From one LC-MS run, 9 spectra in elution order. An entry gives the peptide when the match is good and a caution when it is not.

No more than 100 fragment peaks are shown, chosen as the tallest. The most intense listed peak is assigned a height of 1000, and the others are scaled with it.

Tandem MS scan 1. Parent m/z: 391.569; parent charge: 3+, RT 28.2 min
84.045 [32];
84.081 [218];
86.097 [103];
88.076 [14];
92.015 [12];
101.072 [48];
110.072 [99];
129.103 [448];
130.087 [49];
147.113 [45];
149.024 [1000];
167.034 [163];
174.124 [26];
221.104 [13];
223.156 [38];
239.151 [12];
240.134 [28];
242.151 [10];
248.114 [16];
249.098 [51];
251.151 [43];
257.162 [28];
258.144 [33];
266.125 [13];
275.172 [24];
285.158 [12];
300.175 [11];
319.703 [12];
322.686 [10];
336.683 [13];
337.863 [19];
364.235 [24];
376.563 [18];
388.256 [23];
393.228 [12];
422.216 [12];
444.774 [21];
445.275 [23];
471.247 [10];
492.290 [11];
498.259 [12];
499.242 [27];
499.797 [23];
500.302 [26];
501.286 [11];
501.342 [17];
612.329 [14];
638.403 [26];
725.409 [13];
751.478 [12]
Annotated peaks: 147.113 -> y1 +K; 275.172 -> y2 +Q; 388.256 -> y3 +L; 501.342 -> y4 +L; 638.403 -> y5 +H; 319.703 -> y5^2; 751.478 -> y6 +I; 444.774 -> y7^2 +H; 285.158 -> b2 +(+57.02)-VQ; 422.216 -> b3 +H; 336.683 -> b5^2 +IH; 393.228 -> b6^2 +L; 130.087 -> y1-NH3; 258.144 -> y2-NH3; 129.103 -> a1; 257.162 -> a2; 364.235 -> IHL internal; 84.045 -> imm Q-NH3; 84.081 -> imm K-NH3; 86.097 -> imm L/I; 101.072 -> imm Q; 110.072 -> imm H; 445.275 -> y7^2 iso1
Likeliest peptide: (+57.02)-VQHIHLLQK [medium, 70%]
Measured neutral mass: 1171.685 Da

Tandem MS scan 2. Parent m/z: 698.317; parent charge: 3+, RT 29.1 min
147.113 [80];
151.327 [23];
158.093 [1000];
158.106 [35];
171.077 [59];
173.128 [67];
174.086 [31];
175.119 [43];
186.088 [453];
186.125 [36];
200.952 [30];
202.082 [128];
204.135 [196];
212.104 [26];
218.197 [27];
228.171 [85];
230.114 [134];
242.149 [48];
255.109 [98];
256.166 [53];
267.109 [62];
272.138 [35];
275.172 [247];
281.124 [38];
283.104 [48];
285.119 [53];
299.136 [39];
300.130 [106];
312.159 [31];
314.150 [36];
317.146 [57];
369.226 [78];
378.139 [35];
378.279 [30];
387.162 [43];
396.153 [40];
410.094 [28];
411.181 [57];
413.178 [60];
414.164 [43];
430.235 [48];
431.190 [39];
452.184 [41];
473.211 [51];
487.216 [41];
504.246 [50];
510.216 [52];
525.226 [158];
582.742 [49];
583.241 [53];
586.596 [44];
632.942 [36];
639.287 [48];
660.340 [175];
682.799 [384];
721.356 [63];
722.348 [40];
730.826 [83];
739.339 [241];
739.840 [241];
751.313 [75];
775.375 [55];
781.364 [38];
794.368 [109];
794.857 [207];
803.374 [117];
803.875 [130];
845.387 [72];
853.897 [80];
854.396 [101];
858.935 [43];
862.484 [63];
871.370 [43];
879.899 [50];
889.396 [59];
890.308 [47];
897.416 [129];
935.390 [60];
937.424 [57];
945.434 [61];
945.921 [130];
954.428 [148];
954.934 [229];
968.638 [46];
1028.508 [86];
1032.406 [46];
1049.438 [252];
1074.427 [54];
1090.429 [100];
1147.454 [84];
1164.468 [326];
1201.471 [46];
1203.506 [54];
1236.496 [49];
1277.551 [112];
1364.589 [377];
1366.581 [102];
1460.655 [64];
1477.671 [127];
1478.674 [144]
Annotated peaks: 147.113 -> y1 +K; 204.135 -> y2 +G; 275.172 -> y3 +A; 504.246 -> y5 +ND; 660.340 -> y6 +R; 775.375 -> y7 +D; 935.390 -> y8 +C(+57.02); 1049.438 -> y9 +N; 525.226 -> y9^2; 1164.468 -> y10 +D; 582.742 -> y10^2; 1277.551 -> y11 +I; 639.287 -> y11^2; 1364.589 -> y12 +S; 682.799 -> y12^2; 1477.671 -> y13 +L; 739.339 -> y13^2; 803.374 -> y14^2 +Q; 853.897 -> y15^2 +T; 897.416 -> y16^2 +S; 954.428 -> y17^2 +N; 186.088 -> b2 +(+57.02)-GA; 300.130 -> b3 +N; 387.162 -> b4 +S; 186.125 -> y2-H2O; 487.216 -> y5-NH3; 1032.406 -> y9-NH3; 1147.454 -> y10-NH3; 1460.655 -> y13-NH3; 730.826 -> y13-NH3^2; 794.368 -> y14-H2O^2; 794.857 -> y14-NH3^2; 845.387 -> y15-NH3^2; 945.434 -> y17-H2O^2; 945.921 -> y17-NH3^2; 283.104 -> b3-NH3; 158.093 -> a2; 272.138 -> a3; 174.086 -> NS-CO internal; 202.082 -> NS internal; 212.104 -> TQ-H2O internal; 230.114 -> TQ internal; 242.149 -> QL internal; 299.136 -> STQ-H2O internal; 317.146 -> STQ internal; 431.190 -> NSTQ internal; 583.241 -> y10^2 iso1; 739.840 -> y13^2 iso1; 803.875 -> y14^2 iso1; 854.396 -> y15^2 iso1; 954.934 -> y17^2 iso1; 1478.674 -> y13 iso1
Likeliest peptide: (+57.02)-GANSTQLSIDNC(+57.02)DRNDAGK [medium, 70%]
Measured neutral mass: 2091.929 Da

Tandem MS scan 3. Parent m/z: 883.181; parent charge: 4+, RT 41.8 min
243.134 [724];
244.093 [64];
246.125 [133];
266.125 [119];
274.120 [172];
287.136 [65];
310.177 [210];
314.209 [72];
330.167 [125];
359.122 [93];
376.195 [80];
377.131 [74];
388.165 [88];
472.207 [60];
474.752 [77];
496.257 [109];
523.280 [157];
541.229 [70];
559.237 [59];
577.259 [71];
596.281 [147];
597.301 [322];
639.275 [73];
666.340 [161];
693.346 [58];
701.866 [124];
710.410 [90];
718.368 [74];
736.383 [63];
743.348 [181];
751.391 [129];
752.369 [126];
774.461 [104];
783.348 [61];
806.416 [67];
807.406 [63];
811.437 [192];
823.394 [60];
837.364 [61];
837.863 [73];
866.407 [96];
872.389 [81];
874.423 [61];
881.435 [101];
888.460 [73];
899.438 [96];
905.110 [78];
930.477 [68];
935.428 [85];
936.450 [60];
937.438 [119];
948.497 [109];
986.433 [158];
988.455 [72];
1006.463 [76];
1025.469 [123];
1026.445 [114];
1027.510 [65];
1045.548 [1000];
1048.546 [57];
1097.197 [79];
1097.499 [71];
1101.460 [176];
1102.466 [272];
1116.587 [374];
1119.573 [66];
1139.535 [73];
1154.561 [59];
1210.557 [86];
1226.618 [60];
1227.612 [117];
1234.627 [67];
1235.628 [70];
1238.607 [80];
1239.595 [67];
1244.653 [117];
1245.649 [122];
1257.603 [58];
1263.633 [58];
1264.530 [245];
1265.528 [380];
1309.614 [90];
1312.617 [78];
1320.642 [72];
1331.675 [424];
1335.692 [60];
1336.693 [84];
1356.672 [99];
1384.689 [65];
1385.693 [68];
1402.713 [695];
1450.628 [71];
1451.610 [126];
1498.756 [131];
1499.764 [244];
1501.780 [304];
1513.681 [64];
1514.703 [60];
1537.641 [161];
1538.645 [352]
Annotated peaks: 310.177 -> y2 +YK; 496.257 -> y3 +W; 597.301 -> y4 +T; 811.437 -> y6 +TI; 948.497 -> y7 +H; 474.752 -> y7^2; 1045.548 -> y8 +P; 523.280 -> y8^2; 1116.587 -> y9 +A; 1244.653 -> y10 +Q; 1331.675 -> y11 +S; 666.340 -> y11^2; 1402.713 -> y12 +A; 701.866 -> y12^2; 1501.780 -> y13 +V; 751.391 -> y13^2; 1234.627 -> y21^2; 1320.642 -> y23^2 +N(+0.98)G; 1139.535 -> y31^3; 243.134 -> b2 +IE; 330.167 -> b3 +S; 930.477 -> y7-H2O; 1227.612 -> y10-NH3; 1385.693 -> y12-NH3; 693.346 -> y12-NH3^2; 244.093 -> AN(+0.98)G internal; 287.136 -> ASQ internal; 377.131 -> SSSD internal; 388.165 -> LNC(+57.02) internal; 736.383 -> PHTITW internal; 1245.649 -> y10 iso1
Likeliest peptide: IESSSDSLAN(+0.98)GHTLDLNC(+57.02)LVASQAPHTITWYK [medium, 65%] or IESSSDSLANGHTLDLN(+0.98)C(+57.02)LVASQAPHTITWYK [very low, 15%]
The doubt is over which residue is modified.
Measured neutral mass: 3528.695 Da

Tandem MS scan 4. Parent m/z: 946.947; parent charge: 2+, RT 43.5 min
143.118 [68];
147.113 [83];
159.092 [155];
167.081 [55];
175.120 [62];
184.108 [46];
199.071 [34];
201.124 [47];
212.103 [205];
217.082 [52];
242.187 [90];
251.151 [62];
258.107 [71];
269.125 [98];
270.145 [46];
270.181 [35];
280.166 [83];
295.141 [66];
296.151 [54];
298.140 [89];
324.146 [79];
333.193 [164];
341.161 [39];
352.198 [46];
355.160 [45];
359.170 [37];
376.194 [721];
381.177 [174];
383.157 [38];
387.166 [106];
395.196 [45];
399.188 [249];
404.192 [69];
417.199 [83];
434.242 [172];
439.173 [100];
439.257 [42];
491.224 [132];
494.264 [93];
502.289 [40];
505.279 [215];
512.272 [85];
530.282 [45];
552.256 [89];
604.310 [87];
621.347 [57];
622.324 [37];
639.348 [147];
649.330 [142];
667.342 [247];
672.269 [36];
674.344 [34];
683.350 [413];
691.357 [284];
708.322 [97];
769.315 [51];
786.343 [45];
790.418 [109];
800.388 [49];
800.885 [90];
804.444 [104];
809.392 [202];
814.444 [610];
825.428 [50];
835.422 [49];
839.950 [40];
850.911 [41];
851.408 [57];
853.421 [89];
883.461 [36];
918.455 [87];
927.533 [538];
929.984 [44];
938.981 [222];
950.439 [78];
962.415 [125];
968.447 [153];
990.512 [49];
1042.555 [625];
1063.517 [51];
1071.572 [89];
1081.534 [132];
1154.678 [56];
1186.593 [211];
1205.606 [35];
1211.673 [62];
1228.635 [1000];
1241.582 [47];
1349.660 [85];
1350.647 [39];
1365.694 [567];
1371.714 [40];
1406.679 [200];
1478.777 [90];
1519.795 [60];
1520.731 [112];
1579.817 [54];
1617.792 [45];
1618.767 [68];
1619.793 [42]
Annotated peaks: 147.113 -> y1 +K; 333.193 -> y2 +W; 434.242 -> y3 +T; 505.279 -> y4 +A; 691.357 -> y5 +W; 804.444 -> y6 +I; 1071.572 -> y9 +N(-17.03)GI; 1186.593 -> y10 +D; 1349.660 -> y11 +Y; 1406.679 -> y12 +G; 1520.731 -> y13 +N; 1617.792 -> y14 +P; 809.392 -> y14^2; 800.388 -> y14-H2O^2; 800.885 -> y14-NH3^2; 850.911 -> y15-H2O^2; 851.408 -> y15-NH3^2; 258.107 -> b3-H2O; 355.160 -> b4-H2O; 159.092 -> imm W
Likeliest peptide: SSTPNGYDN(-17.03)GIIWATWK [medium, 70%]
Measured neutral mass: 1891.879 Da

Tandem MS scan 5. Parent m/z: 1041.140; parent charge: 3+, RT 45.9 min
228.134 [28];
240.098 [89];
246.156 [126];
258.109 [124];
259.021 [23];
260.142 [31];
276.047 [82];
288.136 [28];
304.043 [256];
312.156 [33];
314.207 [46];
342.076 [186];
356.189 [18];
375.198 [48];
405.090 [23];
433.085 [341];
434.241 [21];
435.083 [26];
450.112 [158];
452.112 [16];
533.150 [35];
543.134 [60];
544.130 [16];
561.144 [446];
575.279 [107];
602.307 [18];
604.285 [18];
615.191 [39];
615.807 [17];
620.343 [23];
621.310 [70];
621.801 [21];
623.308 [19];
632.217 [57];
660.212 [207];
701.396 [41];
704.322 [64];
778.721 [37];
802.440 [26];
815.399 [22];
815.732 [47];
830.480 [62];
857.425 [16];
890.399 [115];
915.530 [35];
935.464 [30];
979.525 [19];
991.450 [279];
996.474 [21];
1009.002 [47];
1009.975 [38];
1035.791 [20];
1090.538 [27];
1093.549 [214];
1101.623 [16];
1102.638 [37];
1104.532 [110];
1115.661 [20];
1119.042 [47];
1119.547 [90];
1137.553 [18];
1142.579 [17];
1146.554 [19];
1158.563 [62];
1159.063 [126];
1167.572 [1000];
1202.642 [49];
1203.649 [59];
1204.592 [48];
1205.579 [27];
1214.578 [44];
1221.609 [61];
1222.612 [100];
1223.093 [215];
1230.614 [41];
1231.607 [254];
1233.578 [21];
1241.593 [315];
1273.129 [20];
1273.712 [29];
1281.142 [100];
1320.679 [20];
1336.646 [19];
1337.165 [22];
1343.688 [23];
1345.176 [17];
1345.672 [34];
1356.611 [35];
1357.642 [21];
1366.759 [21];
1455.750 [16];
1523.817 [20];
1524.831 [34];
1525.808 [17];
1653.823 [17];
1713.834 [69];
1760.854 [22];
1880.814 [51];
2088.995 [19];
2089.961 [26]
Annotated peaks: 246.156 -> y2 +AR; 375.198 -> y3 +E; 575.279 -> y5 +AE; 704.322 -> y6 +E; 890.399 -> y7 +W; 991.450 -> y8 +T; 1104.532 -> y9 +L; 1241.593 -> y10 +H; 1356.611 -> y11 +D; 1713.834 -> y14 +PFL; 857.425 -> y14^2; 935.464 -> y15^2 +R; 1009.002 -> y16^2 +F; 1090.538 -> y17^2 +Y; 1119.042 -> y18^2 +G; 1167.572 -> y19^2 +P; 1231.607 -> y20^2 +Q; 1281.142 -> y21^2 +V; 1345.176 -> y22^2 +Q; 304.043 -> b2 +C(+39.99)C(+57.02); 433.085 -> b3 +E; 561.144 -> b4 +Q; 660.212 -> b5 +V; 1880.814 -> b15; 1158.563 -> y19-H2O^2; 1159.063 -> y19-NH3^2; 1223.093 -> y20-NH3^2; 1336.646 -> y22-NH3^2; 543.134 -> b4-H2O; 276.047 -> a2; 405.090 -> a3; 533.150 -> a4; 632.217 -> a5; 228.134 -> QV internal; 240.098 -> EQ-H2O internal; 258.109 -> EQ internal; 260.142 -> TW-CO internal; 288.136 -> TW internal; 1119.547 -> y18^2 iso1; 1345.672 -> y22^2 iso1
Likeliest peptide: C(+39.99)C(+57.02)EQVQPGYFRPFLDHLTWEAEEAR [fairly high, 90%]
Mods: cyclised carbamidomethylation on C1 and carbamidomethylation on C2 | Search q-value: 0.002 | Protein: Laminin subunit beta-2 (A0A8D1B255) | Measured neutral mass: 3120.398 Da

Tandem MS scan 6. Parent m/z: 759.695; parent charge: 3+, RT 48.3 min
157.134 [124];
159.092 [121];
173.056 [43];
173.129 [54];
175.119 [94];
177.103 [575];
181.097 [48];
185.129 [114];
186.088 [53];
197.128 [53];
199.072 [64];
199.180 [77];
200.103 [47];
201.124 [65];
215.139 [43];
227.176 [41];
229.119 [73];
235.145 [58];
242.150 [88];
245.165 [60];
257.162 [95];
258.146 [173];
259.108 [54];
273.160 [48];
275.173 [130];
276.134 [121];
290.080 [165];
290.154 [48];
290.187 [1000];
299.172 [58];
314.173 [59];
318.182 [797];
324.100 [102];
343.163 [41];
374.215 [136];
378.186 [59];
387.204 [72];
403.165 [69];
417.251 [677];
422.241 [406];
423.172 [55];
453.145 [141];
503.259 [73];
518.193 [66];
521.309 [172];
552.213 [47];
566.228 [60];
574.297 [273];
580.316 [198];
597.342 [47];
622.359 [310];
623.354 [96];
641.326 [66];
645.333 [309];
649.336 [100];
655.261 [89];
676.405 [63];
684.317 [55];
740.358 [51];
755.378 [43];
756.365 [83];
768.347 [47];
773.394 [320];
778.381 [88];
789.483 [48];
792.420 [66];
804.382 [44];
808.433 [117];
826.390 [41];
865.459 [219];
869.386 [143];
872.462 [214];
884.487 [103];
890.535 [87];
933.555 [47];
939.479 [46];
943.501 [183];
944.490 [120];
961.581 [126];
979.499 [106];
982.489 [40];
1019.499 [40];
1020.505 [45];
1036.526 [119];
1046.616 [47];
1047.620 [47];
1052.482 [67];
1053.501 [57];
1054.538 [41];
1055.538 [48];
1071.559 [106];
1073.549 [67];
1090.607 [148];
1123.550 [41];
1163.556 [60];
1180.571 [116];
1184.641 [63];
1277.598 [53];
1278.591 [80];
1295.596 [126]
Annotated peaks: 275.173 -> y2 +QK; 422.241 -> y3 +F; 521.309 -> y4 +V; 622.359 -> y5 +T; 808.433 -> y6 +W; 865.459 -> y7 +G; 979.499 -> y8 +N; 1036.526 -> y9 +G; 1123.550 -> y10 +S; 1180.571 -> y11 +G; 1295.596 -> y12 +D; 318.182 -> b2 +(+57.02)-FL; 417.251 -> b3 +V; 580.316 -> b4 +Y; 740.358 -> b5 +C(+57.02); 869.386 -> b6 +E; 982.489 -> b7 +I; 257.162 -> y2-H2O; 258.146 -> y2-NH3; 1019.499 -> y9-NH3; 1163.556 -> y11-NH3; 1277.598 -> y12-H2O; 1278.591 -> y12-NH3; 177.103 -> a1; 290.187 -> a2; 173.056 -> DG internal; 173.129 -> TV-CO internal; 201.124 -> TV internal; 229.119 -> ID internal; 276.134 -> FQ internal; 290.080 -> C(+57.02)E internal; 324.100 -> YC(+57.02) internal; 387.204 -> WTV internal; 403.165 -> C(+57.02)EI internal; 423.172 -> VYC(+57.02) internal; 453.145 -> YC(+57.02)E internal; 518.193 -> C(+57.02)EID internal; 552.213 -> VYC(+57.02)E internal; 566.228 -> YC(+57.02)EI internal; 159.092 -> imm W; 1020.505 -> y9-NH3 iso1
Likeliest peptide: (+57.02)-FLVYC(+57.02)EIDGSGNGWTVFQK [medium, 75%]
Measured neutral mass: 2276.063 Da

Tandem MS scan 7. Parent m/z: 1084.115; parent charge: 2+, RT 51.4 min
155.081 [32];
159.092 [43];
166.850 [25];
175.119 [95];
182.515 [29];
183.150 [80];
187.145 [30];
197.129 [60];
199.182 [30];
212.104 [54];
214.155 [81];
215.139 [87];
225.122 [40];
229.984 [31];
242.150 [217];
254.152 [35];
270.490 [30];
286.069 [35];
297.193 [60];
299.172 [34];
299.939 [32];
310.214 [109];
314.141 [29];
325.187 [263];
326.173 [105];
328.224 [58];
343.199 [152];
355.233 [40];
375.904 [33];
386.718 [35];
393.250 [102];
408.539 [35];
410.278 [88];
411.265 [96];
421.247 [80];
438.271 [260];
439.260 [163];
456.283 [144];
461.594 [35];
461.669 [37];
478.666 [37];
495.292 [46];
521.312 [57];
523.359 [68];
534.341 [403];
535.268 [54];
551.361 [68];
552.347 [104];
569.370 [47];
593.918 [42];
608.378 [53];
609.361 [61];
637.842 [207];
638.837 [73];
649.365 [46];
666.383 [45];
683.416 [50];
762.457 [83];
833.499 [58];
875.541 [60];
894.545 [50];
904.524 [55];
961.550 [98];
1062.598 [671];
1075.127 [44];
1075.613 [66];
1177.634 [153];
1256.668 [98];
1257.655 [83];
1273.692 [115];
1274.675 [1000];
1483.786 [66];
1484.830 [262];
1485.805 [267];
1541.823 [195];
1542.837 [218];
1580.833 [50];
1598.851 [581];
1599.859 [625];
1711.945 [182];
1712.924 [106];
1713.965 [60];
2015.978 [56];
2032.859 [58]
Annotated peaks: 175.119 -> y1 +R; 534.341 -> y4 +FVL; 649.365 -> y5 +D; 762.457 -> y6 +L; 833.499 -> y7 +A; 904.524 -> y8 +A; 961.550 -> y9 +G; 1062.598 -> y10 +T; 1177.634 -> y11 +N(+0.98); 1274.675 -> y12 +P; 637.842 -> y12^2; 1484.830 -> y14 +PI; 1541.823 -> y15 +G; 1598.851 -> y16 +G; 1711.945 -> y17 +L; 242.150 -> b2 +QL; 343.199 -> b3 +T; 456.283 -> b4 +L; 569.370 -> b5 +L; 683.416 -> b7 +GG; 1256.668 -> y12-H2O; 1257.655 -> y12-NH3; 1580.833 -> y16-H2O; 225.122 -> b2-NH3; 325.187 -> b3-H2O; 326.173 -> b3-NH3; 438.271 -> b4-H2O; 439.260 -> b4-NH3; 551.361 -> b5-H2O; 552.347 -> b5-NH3; 608.378 -> b6-H2O; 609.361 -> b6-NH3; 666.383 -> b7-NH3; 875.541 -> b9-H2O; 214.155 -> a2; 1075.613 -> precursor-NH3^2; 155.081 -> GP internal; 187.145 -> LT-CO internal; 197.129 -> LT-H2O internal; 212.104 -> GGP internal; 215.139 -> LT internal; 310.214 -> LTL-H2O internal; 328.224 -> LTL internal; 1542.837 -> y15 iso1; 1599.859 -> y16 iso1
Likeliest peptide: QLTLLGGPIPN(+0.98)TGAALDFVLR [high, 99%]
Mods: deamidation on N11 | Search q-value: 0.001 | Measured neutral mass: 2166.215 Da

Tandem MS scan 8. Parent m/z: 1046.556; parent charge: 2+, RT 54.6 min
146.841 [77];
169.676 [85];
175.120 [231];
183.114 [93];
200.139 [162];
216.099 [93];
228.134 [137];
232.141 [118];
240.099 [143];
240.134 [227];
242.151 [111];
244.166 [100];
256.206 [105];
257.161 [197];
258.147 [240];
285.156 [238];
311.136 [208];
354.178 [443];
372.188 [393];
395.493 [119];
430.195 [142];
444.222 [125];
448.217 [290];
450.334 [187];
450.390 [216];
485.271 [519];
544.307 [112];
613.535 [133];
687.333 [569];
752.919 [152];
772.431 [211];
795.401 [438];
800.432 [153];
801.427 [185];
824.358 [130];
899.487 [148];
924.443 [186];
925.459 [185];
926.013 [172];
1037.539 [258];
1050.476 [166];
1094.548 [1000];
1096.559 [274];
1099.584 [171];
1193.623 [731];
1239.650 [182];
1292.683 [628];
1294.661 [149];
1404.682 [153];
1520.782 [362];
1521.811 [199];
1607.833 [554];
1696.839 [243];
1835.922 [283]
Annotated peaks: 175.120 -> y1 +R; 448.217 -> y4 +GSE; 795.401 -> y7 +SFI; 924.443 -> y8 +E; 1037.539 -> y9 +L; 1094.548 -> y10 +G; 1193.623 -> y11 +V; 1292.683 -> y12 +V; 1520.782 -> y14 +DI; 1607.833 -> y15 +S; 258.147 -> b2 +(+57.02)-VT; 372.188 -> b3 +N; 485.271 -> b4 +L; 687.333 -> b6 +SD; 899.487 -> b8 +IV; 240.134 -> b2-H2O; 354.178 -> b3-H2O; 200.139 -> NL-CO internal; 216.099 -> TN internal; 228.134 -> NL internal; 430.195 -> NLSD internal
Likeliest peptide: (+57.02)-VTNLSDIVVGLESFIGSER [medium, 75%]
Measured neutral mass: 2091.097 Da

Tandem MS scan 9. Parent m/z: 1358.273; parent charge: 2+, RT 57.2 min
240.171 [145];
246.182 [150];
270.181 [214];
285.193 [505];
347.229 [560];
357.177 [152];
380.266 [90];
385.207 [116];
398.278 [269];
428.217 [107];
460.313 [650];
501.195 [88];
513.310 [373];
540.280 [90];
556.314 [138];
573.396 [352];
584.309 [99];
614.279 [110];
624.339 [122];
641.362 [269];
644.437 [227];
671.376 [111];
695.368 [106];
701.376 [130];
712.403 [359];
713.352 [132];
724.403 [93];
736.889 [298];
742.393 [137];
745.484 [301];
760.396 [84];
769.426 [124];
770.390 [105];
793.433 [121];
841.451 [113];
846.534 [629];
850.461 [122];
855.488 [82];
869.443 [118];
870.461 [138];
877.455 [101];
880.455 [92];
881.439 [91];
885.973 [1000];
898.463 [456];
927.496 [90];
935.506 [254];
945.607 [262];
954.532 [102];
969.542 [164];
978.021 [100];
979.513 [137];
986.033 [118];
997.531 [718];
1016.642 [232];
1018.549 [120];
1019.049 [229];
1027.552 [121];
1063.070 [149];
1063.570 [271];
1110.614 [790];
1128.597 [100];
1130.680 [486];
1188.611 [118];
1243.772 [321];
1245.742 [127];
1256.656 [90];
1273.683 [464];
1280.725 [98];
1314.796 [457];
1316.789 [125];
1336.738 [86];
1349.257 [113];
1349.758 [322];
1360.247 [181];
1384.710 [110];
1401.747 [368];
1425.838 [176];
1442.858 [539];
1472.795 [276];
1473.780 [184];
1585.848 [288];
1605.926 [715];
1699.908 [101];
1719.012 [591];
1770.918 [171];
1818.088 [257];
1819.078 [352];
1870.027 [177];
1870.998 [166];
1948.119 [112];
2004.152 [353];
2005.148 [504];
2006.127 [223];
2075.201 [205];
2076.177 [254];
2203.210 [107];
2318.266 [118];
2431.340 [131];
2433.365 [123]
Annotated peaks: 246.182 -> y2 +VK; 347.229 -> y3 +T; 460.313 -> y4 +L; 573.396 -> y5 +I; 644.437 -> y6 +A; 745.484 -> y7 +T; 846.534 -> y8 +T; 945.607 -> y9 +V; 1016.642 -> y10 +A; 1130.680 -> y11 +N; 1243.772 -> y12 +L; 1314.796 -> y13 +A; 1442.858 -> y14 +Q; 1605.926 -> y15 +Y; 1719.012 -> y16 +L; 1818.088 -> y17 +V; 2004.152 -> y19 +GE; 2075.201 -> y20 +A; 2203.210 -> y21 +Q; 2318.266 -> y22 +D; 2431.340 -> y23 +L; 285.193 -> b2 +(+57.02)-VK; 398.278 -> b3 +L; 513.310 -> b4 +D; 641.362 -> b5 +Q; 712.403 -> b6 +A; 769.426 -> b7 +G; 898.463 -> b8 +E; 997.531 -> b9 +V; 1110.614 -> b10 +L; 1273.683 -> b11 +Y; 1401.747 -> b12 +Q; 701.376 -> b12^2; 1472.795 -> b13 +A; 736.889 -> b13^2; 1585.848 -> b14 +L; 793.433 -> b14^2; 1699.908 -> b15 +N; 850.461 -> b15^2; 1770.918 -> b16 +A; 885.973 -> b16^2; 1870.027 -> b17 +V; 935.506 -> b17^2; 986.033 -> b18^2 +T; 1425.838 -> y14-NH3; 380.266 -> b3-H2O; 624.339 -> b5-NH3; 695.368 -> b6-NH3; 880.455 -> b8-H2O; 881.439 -> b8-NH3; 979.513 -> b9-H2O; 1256.656 -> b11-NH3; 1384.710 -> b12-NH3; 841.451 -> b15-H2O^2; 877.455 -> b16-NH3^2; 1027.552 -> b19-H2O^2; 1063.070 -> b20-H2O^2; 1063.570 -> b20-NH3^2; 969.542 -> a9; 1349.257 -> precursor-H2O^2; 1349.758 -> precursor-NH3^2; 357.177 -> LDQ internal; 428.217 -> LDQA internal; 1819.078 -> y17 iso1; 2005.148 -> y19 iso1
Likeliest peptide: (+57.02)-VKLDQAGEVLYQALNAVTTAILTVK [medium, 65%] or VK(+57.02)LDQAGEVLYQALNAVTTAILTVK [very low, 5%]
The doubt is over which residue is modified.
Measured neutral mass: 2714.531 Da

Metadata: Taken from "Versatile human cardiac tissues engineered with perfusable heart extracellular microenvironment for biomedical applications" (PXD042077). organism=Sus scrofa domesticus. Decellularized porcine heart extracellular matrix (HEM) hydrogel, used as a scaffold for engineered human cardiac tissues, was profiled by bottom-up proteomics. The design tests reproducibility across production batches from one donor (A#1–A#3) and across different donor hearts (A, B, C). Recorded for this sample: material: decellularized heart extracellular matrix hydrogel. Protease used: trypsin. Peptides were fragmented with HCD and the spectra were recorded on Q Exactive HF.